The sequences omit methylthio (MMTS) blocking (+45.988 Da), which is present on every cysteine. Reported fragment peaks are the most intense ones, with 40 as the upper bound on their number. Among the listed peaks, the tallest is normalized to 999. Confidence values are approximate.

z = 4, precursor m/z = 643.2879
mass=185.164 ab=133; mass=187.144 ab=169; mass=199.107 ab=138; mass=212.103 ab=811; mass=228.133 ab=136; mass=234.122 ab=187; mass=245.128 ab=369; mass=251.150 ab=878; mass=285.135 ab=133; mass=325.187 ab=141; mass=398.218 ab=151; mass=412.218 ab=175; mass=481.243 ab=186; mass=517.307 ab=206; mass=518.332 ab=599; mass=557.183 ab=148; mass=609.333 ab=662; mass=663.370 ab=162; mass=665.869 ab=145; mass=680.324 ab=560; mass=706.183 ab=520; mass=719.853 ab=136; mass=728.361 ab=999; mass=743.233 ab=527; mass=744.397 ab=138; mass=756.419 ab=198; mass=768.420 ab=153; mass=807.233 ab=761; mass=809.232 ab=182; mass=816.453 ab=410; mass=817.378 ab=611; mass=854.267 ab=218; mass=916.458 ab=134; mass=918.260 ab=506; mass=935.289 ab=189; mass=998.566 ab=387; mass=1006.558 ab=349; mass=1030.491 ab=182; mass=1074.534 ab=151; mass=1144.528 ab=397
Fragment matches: 557.183 y4; 706.183 y5; 807.233 y6; 935.289 y7; 251.150 b2; 398.218 b3; 663.370 b5; 1006.558 b8; 609.333 b10++; 665.869 b11++; 743.233 y6-CH4SO; 918.260 y7-NH3; 744.397 b13-NH3++; 325.187 int. PNI; 412.218 int. PNIS
Suggested sequence: IHFHKPFVPNISSMQTCM[Oxidation]NCK
Confidence: 0.99
Chemical formula: C110H172N30O29S6
Error: -0.2 ppm
Intensity explained: 41%
From protein: Protein LDB19 (LDB19, Q12502)
Position in protein: 152-172
Organism: Saccharomyces cerevisiae
Order taken from the database: I1-H2, H4-K5, P6-V8, P9-N10, S12-M14, M18-K21
Likely co-fragmented peptide: KYLLPSNISVPTINNVHTSESTR, charge 4, m/z 643.35; its peaks: 518.332 b4; 680.324 y6; 817.378 y7; 1030.491 y9; 1144.528 y10

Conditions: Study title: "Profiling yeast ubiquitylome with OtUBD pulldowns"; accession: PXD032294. Sampled organism(s): Saccharomyces cerevisiae. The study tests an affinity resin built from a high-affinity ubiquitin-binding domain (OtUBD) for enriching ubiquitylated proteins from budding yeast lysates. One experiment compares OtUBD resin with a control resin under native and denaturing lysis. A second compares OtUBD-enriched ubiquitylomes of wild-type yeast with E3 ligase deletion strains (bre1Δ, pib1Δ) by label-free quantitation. Recorded for this sample: material: whole cell lysate, affinity pulldown eluate; medium: YPD; time: mid-exponential phase. The protease here was trypsin. Recorded on Q Exactive.